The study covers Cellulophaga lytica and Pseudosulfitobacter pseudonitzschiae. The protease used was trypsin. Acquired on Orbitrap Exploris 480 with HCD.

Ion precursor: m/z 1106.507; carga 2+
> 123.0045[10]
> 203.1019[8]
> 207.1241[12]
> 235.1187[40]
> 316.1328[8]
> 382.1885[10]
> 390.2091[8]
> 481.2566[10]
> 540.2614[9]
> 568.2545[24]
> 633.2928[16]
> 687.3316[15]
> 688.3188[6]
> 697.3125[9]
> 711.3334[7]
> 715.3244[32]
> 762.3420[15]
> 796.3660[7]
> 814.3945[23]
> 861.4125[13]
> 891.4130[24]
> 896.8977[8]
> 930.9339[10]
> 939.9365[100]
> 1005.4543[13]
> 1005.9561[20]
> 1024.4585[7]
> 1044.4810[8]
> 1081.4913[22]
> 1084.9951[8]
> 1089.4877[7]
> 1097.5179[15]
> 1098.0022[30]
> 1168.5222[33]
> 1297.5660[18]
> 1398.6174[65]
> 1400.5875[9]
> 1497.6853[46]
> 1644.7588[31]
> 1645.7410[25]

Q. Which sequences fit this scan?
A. TTMPHFVTESGYVENENTR
Match confidence: 0.99

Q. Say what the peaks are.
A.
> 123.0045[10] [?]
> 203.1019[8] [b2]
> 207.1241[12] [internal-PH-CO]
> 235.1187[40] [internal-PH]
> 316.1328[8] [b3-H2O]
> 382.1885[10] [internal-PHF]
> 390.2091[8] [y3]
> 481.2566[10] [internal-PHFV]
> 540.2614[9] [a5]
> 568.2545[24] [b5]
> 633.2928[16] [y5]
> 687.3316[15] [a6]
> 688.3188[6] [?]
> 697.3125[9] [b6-H2O]
> 711.3334[7] [?]
> 715.3244[32] [b6]
> 762.3420[15] [y6]
> 796.3660[7] [?]
> 814.3945[23] [b7]
> 861.4125[13] [y7]
> 891.4130[24] [y15(2+)]
> 896.8977[8] [?]
> 930.9339[10] [y16-H2O(2+)]
> 939.9365[100] [y16(2+)]
> 1005.4543[13] [y17(2+)]
> 1005.9561[20] [y17(2+) isotope]
> 1024.4585[7] [y8]
> 1044.4810[8] [b9]
> 1081.4913[22] [y9]
> 1084.9951[8] [?]
> 1089.4877[7] [?]
> 1097.5179[15] [?]
> 1098.0022[30] [p-NH3(2+)]
> 1168.5222[33] [y10]
> 1297.5660[18] [y11]
> 1398.6174[65] [y12]
> 1400.5875[9] [?]
> 1497.6853[46] [y13]
> 1644.7588[31] [y14]
> 1645.7410[25] [?]

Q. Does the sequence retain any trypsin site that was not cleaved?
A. No.